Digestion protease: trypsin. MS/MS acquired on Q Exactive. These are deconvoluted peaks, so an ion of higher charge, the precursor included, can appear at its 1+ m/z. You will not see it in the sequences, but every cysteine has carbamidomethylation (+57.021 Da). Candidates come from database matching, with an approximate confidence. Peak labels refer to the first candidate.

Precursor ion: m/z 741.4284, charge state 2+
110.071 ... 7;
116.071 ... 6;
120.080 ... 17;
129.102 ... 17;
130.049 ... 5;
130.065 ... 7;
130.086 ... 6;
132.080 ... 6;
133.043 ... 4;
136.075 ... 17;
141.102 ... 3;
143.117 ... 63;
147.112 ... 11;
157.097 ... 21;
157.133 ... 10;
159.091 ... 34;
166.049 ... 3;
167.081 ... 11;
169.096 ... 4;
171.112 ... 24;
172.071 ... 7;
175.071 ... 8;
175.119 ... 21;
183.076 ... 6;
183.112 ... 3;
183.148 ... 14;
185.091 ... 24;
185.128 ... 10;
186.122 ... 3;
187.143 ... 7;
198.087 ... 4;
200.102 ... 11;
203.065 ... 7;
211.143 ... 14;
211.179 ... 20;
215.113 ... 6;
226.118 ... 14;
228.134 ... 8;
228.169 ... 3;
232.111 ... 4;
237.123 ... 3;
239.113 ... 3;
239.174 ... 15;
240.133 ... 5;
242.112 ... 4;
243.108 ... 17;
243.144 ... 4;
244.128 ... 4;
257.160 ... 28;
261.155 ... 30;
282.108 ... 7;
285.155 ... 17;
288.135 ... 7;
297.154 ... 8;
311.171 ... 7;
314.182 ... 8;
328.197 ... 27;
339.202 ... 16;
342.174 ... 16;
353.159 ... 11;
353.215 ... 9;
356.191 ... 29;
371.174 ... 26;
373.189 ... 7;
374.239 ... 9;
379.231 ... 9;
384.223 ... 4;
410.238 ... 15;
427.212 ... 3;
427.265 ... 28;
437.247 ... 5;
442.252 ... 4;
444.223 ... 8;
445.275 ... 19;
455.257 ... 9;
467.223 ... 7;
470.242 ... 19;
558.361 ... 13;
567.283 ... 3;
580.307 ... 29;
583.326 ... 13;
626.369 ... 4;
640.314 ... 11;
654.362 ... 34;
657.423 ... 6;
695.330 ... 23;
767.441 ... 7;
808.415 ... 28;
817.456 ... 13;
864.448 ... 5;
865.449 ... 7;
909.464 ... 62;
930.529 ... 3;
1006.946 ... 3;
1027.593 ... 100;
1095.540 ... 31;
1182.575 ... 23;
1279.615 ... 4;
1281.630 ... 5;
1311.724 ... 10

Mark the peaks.
ion	m/z
y1-H2O	129.10
y1-NH3	130.09
immonium C(cam)	133.04
a2	143.12
y1	147.11
b2	171.11
GGG internal	172.07
b3	228.13
y2-H2O	243.14
y2-NH3	244.13
a4	257.16
y2	261.16
b4	285.16
a5	314.18
b5	342.17
PLC internal	371.17
LCV internal	373.19
y3	374.24
y4-H2O	427.27
b6-H2O	437.25
CVLA internal	444.22
y4	445.28
b6	455.26
PLCV internal	470.24
y5	558.36
PLCVL internal	583.33
PLCVLA internal	654.36
y6	657.42
y7	817.46
y9	1027.59

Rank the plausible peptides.
AVGGGLPLCVLAINK
Estimated probability: 0.99